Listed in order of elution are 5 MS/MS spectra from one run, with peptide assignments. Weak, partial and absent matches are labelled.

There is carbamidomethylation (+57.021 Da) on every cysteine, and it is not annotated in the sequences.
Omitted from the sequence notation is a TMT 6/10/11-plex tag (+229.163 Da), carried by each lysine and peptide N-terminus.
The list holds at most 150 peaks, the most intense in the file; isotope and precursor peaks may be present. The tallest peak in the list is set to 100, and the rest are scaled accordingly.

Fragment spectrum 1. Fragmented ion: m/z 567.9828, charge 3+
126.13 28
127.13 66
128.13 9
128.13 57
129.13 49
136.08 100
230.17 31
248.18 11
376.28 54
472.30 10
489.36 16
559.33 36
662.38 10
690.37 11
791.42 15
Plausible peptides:
1. LESMTYEQLK via the M+2 peak (prob. 0.99)
Fragment ions: 126.13 is tag reporter, 127.13 is tag reporter, 128.13 is tag reporter, 128.13 is tag reporter, 129.13 is tag reporter, 136.08 is Imm-Y, 230.17 is cleaved tag, 376.28 is y1, 472.30 is b2, 489.36 is y2, 559.33 is b3, 662.38 is a4, 690.37 is b4, 791.42 is b5

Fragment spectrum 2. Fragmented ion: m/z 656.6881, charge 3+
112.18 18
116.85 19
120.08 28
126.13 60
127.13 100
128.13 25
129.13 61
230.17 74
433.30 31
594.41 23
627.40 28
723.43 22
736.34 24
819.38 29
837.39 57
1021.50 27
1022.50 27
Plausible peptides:
1. EDFDTIAVIWDGK via the M+1 peak (prob. 0.90)
Fragment ions: 120.08 is Imm-F, 126.13 is tag reporter, 127.13 is tag reporter, 128.13 is tag reporter, 129.13 is tag reporter, 230.17 is cleaved tag, 433.30 is y2, 736.34 is b4, 819.38 is b5-H2O, 837.39 is b5, 1021.50 is b7, 1022.50 is b7 iso1

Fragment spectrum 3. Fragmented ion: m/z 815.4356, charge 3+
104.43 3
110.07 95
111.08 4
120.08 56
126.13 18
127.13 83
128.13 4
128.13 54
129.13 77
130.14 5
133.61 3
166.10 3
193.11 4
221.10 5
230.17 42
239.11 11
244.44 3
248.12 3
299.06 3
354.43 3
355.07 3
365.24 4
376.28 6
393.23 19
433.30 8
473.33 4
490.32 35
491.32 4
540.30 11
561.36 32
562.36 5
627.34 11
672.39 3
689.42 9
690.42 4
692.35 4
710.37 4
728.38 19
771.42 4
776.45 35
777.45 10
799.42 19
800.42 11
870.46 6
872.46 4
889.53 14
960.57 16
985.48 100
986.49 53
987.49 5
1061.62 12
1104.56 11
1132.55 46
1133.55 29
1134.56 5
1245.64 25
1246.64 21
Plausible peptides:
1. YFSTAADFIHTALSQAGGK via the M+1 peak (prob. 0.99)
Fragment ions: 110.07 is Imm-H, 111.08 is Imm-H iso1, 120.08 is Imm-F, 126.13 is tag reporter, 127.13 is tag reporter, 128.13 is tag reporter, 128.13 is tag reporter, 129.13 is tag reporter, 130.14 is tag reporter, 221.10 is int. HT-H2O, 230.17 is cleaved tag, 239.11 is int. HT, 365.24 is a1, 376.28 is y1, 393.23 is b1, 433.30 is y2, 490.32 is y3, 491.32 is y3 iso1, 540.30 is b2, 561.36 is y4, 562.36 is y4 iso1, 627.34 is b3, 672.39 is y5-NH3, 689.42 is y5, 690.42 is y5 iso1, 710.37 is b4-H2O, 728.38 is b4, 771.42 is a5, 776.45 is y6, 777.45 is y6 iso1, 799.42 is b5, 800.42 is b5 iso1, 870.46 is b6, 889.53 is y7, 960.57 is y8, 985.48 is b7, 986.49 is b7 iso1, 987.49 is b7 iso2, 1061.62 is y9, 1104.56 is a8, 1132.55 is b8, 1133.55 is b8 iso1, 1134.56 is b8 iso2, 1245.64 is b9, 1246.64 is b9 iso1

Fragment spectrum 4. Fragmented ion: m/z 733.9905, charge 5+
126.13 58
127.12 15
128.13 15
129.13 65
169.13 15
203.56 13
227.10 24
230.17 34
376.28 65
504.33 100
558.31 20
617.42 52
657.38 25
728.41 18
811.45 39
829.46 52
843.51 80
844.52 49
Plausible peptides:
1. VDGGVATVGISNFAQEALGDVVYCGLPEIGAK via the M+1 peak (prob. 0.85)
2. something unlisted (prob. 0.15)
Fragment ions: 126.13 is tag reporter, 127.12 is tag reporter, 128.13 is tag reporter, 129.13 is tag reporter, 227.10 is int. PE, 230.17 is cleaved tag, 376.28 is y1, 504.33 is y3, 558.31 is b4, 617.42 is y4, 657.38 is b5, 728.41 is b6, 811.45 is b7-H2O, 829.46 is b7, 843.51 is y6, 844.52 is y6 iso1

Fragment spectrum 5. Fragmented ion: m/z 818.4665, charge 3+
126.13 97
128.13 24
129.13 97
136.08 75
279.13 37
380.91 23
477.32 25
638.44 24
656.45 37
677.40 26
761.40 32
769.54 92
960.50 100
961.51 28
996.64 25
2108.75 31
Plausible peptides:
1. MITEGAQLALYEILEATK via the M+1 peak (prob. 0.60)
2. something unlisted (prob. 0.40)
Fragment ions: 126.13 is tag reporter, 128.13 is tag reporter, 129.13 is tag reporter, 136.08 is Imm-Y, 477.32 is y2, 677.40 is y4, 761.40 is b5, 960.50 is b7, 961.51 is b7 iso1

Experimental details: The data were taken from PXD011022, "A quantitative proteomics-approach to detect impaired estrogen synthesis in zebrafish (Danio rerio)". Biological source: Danio rerio. Conditions of this sample: material: testis; time: 21 days exposure. Digestion enzyme: trypsin. The mass spectrometer used for acquisition was Q Exactive.